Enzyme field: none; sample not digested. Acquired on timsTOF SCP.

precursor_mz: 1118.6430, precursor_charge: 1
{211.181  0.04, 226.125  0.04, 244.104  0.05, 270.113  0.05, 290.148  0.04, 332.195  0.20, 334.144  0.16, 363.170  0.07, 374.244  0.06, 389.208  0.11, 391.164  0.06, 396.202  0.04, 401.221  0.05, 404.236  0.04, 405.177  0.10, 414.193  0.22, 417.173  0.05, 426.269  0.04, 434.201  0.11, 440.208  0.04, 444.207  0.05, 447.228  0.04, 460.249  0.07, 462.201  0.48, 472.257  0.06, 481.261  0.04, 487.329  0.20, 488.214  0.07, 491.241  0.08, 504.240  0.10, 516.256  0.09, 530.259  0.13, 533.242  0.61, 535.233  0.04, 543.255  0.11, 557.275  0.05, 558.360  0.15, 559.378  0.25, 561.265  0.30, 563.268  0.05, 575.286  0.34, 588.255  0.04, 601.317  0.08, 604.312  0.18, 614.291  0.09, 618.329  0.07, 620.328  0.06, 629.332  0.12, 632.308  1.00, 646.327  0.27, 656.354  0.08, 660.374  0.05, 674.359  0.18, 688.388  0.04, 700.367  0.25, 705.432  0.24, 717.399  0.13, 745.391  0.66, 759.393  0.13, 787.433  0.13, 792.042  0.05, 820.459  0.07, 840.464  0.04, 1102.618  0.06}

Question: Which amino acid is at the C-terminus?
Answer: That is lysine (K).

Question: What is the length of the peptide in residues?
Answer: Peptide length = 11 residues.

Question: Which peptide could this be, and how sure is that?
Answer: {"AVAGDFALINK": 0.99}

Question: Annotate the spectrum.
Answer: int FAL (332.20) | int DFA (334.14) | y(3) (374.24) | int AGDF (391.16) | b(5)-18 (396.20) | b(5) (414.19) | int DFAL (447.23) | y(4) (487.33) | b(6)-18 (543.26) | y(5) (558.36) | b(6) (561.27) | a(7) (604.31) | b(7)-18 (614.29) | b(7) (632.31) | y(6)-17 (688.39) | y(6) (705.43) | a(8) (717.40) | b(8) (745.39) | y(7) (820.46) | b(9)-18 (840.46)

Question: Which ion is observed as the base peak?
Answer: It is b(7) at m/z 632.308: the first 7 residues (AVAGDFA), charge 1+.

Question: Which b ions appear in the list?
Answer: b5, b6, b7 and b8.

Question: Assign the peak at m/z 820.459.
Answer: m/z 820.459: y(7), the last 7 residues (DFALINK), charge 1+.

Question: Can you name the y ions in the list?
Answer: y3, y4, y5, y6 and y7.